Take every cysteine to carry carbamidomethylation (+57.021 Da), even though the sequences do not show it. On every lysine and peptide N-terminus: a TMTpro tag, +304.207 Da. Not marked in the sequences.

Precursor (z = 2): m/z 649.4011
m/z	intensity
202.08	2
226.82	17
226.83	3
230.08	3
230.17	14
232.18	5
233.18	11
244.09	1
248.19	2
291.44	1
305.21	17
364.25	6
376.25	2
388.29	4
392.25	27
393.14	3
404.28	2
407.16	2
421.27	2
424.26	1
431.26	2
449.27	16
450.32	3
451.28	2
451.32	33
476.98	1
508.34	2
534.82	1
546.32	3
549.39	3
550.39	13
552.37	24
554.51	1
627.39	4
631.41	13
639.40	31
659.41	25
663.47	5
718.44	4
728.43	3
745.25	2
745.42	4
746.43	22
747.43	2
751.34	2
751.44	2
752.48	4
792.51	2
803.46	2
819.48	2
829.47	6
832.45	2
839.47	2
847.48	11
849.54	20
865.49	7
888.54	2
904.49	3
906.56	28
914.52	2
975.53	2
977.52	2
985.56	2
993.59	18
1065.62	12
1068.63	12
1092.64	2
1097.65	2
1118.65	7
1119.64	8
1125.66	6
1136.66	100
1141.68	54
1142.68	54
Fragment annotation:
| m/z | ion |
|---|---|
| 305.21 | tag ion |
| 364.25 | a1 |
| 392.25 | b1 |
| 421.27 | a2 |
| 431.26 | b2-H2O |
| 449.27 | b2 |
| 451.32 | y1 |
| 546.32 | b3 |
| 552.37 | y2 |
| 631.41 | a4 |
| 639.40 | y3 |
| 659.41 | b4 |
| 718.44 | a5 |
| 728.43 | b5-H2O |
| 746.43 | b5 |
| 752.48 | y4 |
| 819.48 | a6 |
| 829.47 | b6-H2O |
| 847.48 | b6 |
| 849.54 | y5 |
| 888.54 | y6-H2O |
| 906.56 | y6 |
Possible peptides: {"SGPLSTK": "99%"}
Modifications: only the fixed ones | Cleavages seen: 6 of 6 | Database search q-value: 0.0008 | Species: Bdellovibrio bacteriovorus | Neutral mass: 1296.788 Da

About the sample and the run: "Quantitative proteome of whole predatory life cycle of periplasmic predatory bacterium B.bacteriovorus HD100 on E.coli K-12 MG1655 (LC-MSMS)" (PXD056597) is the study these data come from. Biological source: Bdellovibrio bacteriovorus HD100. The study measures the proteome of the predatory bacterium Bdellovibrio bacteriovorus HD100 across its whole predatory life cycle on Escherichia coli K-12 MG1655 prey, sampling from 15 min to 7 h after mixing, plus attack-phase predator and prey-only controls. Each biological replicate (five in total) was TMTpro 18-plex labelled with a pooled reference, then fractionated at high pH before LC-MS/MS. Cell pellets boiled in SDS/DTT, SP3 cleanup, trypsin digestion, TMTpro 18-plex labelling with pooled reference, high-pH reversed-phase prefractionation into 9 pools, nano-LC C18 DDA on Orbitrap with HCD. The sample: strain: HD100 and K-12 MG1655; material: cell pellet; genotype: wild type; medium: Ca/HEPES buffer. Protein cleavage by trypsin. Data acquired on Orbitrap Fusion Lumos.